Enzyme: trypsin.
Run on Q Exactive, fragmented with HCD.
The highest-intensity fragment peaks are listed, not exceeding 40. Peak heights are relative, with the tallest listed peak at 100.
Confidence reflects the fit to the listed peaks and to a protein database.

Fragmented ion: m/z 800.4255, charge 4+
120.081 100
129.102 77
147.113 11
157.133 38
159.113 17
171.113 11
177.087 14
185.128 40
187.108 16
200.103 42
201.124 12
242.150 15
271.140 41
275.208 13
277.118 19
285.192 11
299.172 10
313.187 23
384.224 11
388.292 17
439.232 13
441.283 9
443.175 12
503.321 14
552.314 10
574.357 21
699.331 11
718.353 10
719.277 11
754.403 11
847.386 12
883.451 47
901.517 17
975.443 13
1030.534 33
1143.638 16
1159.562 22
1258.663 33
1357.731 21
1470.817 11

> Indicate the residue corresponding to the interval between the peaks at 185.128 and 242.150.
The observed gap, 57.022, agrees with the residue mass of glycine (G), 57.021.

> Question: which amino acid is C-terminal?
Lysine [K].

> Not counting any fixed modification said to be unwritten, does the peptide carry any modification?
No, nothing to report.

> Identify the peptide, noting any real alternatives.
LAGAKPTDEFELSVAQALVDLENNVADLKK
Assignment confidence: near certain, 99%

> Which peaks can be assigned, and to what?
* 120.081 = Imm-F
* 129.102 = y1-H2O
* 147.113 = y1
* 157.133 = a2
* 159.113 = internal SV-CO
* 171.113 = internal VA
* 185.128 = b2
* 187.108 = internal SV
* 200.103 = internal AQ
* 201.124 = internal LS
* 242.150 = b3
* 271.140 = internal AQA
* 275.208 = y2
* 277.118 = internal EF
* 285.192 = a4
* 299.172 = internal VAQ
* 313.187 = b4
* 384.224 = internal AQAL
* 388.292 = y3
* 441.283 = b5
* 443.175 = internal PTDE
* 503.321 = y4
* 574.357 = y5
* 754.403 = b8
* 883.451 = b9
* 901.517 = y8
* 1143.638 = y10
* 1159.562 = b11
* 1258.663 = y11
* 1357.731 = y12
* 1470.817 = y13

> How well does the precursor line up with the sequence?
The computed m/z is 800.4278; the error is therefore -2.8 ppm.

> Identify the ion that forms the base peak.
Ion Imm-F is the peak at m/z 120.081: the immonium ion of phenylalanine.